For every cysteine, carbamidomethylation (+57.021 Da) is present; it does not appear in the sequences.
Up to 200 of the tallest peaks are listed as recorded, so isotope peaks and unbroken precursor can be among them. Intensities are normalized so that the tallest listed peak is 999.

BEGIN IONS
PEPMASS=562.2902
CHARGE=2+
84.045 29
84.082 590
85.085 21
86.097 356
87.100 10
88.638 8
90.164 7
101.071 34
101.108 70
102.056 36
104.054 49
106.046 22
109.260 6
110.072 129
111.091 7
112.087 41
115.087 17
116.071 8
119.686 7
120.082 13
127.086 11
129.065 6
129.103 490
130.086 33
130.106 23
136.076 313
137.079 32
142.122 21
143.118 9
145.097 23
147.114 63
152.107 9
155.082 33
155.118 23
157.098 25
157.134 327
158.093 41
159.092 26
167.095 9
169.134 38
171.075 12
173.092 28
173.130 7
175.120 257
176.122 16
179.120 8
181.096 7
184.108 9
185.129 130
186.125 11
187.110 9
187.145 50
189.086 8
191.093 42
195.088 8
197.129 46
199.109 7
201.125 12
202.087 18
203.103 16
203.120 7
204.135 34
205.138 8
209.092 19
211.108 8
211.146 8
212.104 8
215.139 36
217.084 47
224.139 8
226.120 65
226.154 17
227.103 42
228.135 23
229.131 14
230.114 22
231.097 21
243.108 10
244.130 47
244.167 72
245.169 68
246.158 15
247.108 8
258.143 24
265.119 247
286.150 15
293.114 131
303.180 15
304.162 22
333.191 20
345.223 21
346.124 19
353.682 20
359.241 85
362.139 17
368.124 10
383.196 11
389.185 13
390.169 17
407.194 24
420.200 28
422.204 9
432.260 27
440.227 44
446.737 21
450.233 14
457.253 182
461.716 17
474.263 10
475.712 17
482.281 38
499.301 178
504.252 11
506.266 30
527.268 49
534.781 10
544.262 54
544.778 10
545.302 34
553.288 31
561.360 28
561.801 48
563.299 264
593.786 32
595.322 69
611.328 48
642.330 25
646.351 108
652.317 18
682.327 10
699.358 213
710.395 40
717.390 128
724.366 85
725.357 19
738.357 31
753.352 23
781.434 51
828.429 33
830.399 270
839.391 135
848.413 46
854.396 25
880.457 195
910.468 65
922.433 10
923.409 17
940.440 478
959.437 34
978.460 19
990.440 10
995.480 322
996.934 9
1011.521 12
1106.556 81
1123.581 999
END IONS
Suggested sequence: KDYATADAIR (confidence 99%)
PTMs: none | Theoretical neutral mass: 1122.5669 Da | Precursor error: -1.0 ppm | Source protein: Cysteine--tRNA ligase (cysS, A0ABY3Z0T8) | Order not fixed by the main ion series: A8-I9
Labelled peaks:
* 175.120 = y1
* 359.241 = y3
* 474.263 = y4
* 545.302 = y5
* 646.351 = y6
* 717.390 = y7
* 880.457 = y8
* 995.480 = y9
* 244.130 = b2
* 407.194 = b3
* 158.093 = y1-NH3
* 978.460 = y9-NH3
* 226.120 = b2-H2O
* 227.103 = b2-NH3
* 389.185 = b3-H2O
* 390.169 = b3-NH3
* 101.108 = a1
* 553.288 = p-H2O++
* 1123.581 = p
* 84.082 = imm(K-NH3)
* 86.097 = imm(L/I)
* 112.087 = imm(R-NH3)
* 136.076 = imm(Y)
* 85.085 = imm(K-NH3) isotope
* 87.100 = imm(L/I) isotope
* 137.079 = imm(Y) isotope
* 176.122 = y1 isotope

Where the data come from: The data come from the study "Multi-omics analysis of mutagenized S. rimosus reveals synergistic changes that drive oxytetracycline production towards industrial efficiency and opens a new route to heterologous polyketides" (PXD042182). The sample material stems from Streptomyces rimosus subsp. rimosus. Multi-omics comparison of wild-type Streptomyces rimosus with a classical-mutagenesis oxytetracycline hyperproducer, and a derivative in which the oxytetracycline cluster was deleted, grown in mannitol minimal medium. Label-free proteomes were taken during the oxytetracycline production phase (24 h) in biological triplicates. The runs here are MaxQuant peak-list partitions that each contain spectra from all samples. Recorded for this sample: material: cells. Cleaved with trypsin. Tandem mass spectra were obtained on Q Exactive HF. Fragments with a clear isotope pattern were recalculated as singly charged ions.